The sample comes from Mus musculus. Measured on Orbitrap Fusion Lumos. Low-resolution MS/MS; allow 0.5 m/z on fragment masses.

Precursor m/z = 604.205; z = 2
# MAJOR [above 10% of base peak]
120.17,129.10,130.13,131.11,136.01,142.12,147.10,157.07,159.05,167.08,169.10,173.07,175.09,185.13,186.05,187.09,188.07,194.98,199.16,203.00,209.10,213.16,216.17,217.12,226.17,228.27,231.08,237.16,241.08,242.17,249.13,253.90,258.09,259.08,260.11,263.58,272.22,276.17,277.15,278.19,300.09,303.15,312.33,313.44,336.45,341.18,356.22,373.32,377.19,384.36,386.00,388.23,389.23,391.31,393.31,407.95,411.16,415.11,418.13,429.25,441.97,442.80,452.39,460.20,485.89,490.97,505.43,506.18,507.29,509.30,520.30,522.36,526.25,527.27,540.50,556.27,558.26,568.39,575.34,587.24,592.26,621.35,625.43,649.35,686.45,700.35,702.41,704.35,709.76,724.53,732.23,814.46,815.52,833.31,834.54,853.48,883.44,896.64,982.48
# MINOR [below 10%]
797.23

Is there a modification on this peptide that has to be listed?
Yes, report phosphorylation on S6.

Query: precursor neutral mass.
1206.395 Da, where the mass equals 2 times (m/z − 1.00728).

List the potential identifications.
EFEEDS(ph)DEK [99%]

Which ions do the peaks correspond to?
mz,ion
120.17,imm. F
129.10,y1-H2O
147.10,y1
249.13,a2
276.17,y2
388.23,b3-H2O
391.31,y3
460.20,y4-H3PO4
558.26,y4
575.34,y5-H3PO4
704.35,y6-H3PO4
833.31,y7-H3PO4

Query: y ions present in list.
y1, y2, y3 and y4.